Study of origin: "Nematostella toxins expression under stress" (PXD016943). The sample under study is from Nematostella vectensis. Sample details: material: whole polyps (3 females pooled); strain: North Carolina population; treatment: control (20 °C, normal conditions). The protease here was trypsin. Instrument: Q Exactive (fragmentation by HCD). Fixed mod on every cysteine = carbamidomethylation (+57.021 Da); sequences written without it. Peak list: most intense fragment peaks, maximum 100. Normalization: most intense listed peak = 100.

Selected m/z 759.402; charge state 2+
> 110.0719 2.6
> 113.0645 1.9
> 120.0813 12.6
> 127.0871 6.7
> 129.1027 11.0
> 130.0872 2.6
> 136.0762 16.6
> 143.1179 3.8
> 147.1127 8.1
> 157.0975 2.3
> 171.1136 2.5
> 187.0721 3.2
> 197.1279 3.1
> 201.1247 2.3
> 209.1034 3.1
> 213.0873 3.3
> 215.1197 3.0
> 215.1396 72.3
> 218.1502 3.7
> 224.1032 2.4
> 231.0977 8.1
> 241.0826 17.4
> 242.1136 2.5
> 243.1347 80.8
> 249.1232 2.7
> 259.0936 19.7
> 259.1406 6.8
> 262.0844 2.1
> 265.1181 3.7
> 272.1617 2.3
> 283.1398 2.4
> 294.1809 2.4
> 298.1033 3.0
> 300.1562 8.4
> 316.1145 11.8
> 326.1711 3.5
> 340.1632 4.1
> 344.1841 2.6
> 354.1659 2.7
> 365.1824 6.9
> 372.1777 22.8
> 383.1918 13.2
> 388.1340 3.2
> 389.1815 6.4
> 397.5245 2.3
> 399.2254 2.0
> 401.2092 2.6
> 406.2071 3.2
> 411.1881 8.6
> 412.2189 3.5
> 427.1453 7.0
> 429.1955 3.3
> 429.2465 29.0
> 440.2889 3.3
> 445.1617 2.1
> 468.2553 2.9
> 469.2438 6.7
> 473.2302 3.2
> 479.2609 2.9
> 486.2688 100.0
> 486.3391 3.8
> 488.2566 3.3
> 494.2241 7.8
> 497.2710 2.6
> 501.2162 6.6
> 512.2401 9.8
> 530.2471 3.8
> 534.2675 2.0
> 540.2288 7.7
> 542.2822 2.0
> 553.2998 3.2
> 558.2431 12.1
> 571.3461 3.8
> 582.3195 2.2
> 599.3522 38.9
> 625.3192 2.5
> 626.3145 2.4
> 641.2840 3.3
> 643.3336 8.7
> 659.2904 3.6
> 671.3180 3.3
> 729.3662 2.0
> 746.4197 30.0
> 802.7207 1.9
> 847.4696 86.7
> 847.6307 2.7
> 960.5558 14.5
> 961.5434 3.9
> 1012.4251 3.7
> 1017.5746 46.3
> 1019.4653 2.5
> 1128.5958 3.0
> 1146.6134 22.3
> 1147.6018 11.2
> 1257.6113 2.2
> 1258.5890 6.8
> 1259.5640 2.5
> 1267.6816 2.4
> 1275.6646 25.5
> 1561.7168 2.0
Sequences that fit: {"LEEEGITFIGPNAK": "confident"}
PTMs: none
Molecular formula: C68H108N16O23
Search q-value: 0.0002
Taxon: Nematostella vectensis
Ions assigned: {"y5": 486.2688, "y8": 847.4696, "b2": 243.1347, "a2": 215.1396, "y10": 1017.5746, "y6": 599.3522, "y7": 746.4197, "y4": 429.2465, "y12": 1275.6646, "b3": 372.1777, "y11": 1146.6134, "EE internal": 259.0936, "EE-H2O internal": 241.0826, "y9": 960.5558, "immonium F": 120.0813, "b5": 558.2431, "EEG internal": 316.1145, "y1-H2O": 129.1027, "a6": 643.3336, "EGI internal": 300.1562, "y1": 147.1127, "EE-CO internal": 231.0977, "b5-H2O": 540.2288, "y5-NH3": 469.2438, "b4": 501.2162, "GPNA internal": 340.1632, "GI-CO internal": 143.1179, "a5": 530.2471, "y2": 218.1502, "y4-NH3": 412.2189, "b6": 671.3180, "EEGI internal": 429.1955, "EG internal": 187.0721, "EEE internal": 388.1340, "EEG-H2O internal": 298.1033, "y11-H2O": 1128.5958, "b3-H2O": 354.1659, "TF internal": 249.1232, "a3": 344.1841, "y1-NH3": 130.0872, "GI internal": 171.1136, "PNA internal": 283.1398, "y2-NH3": 201.1247, "GIT internal": 272.1617, "y6-NH3": 582.3195}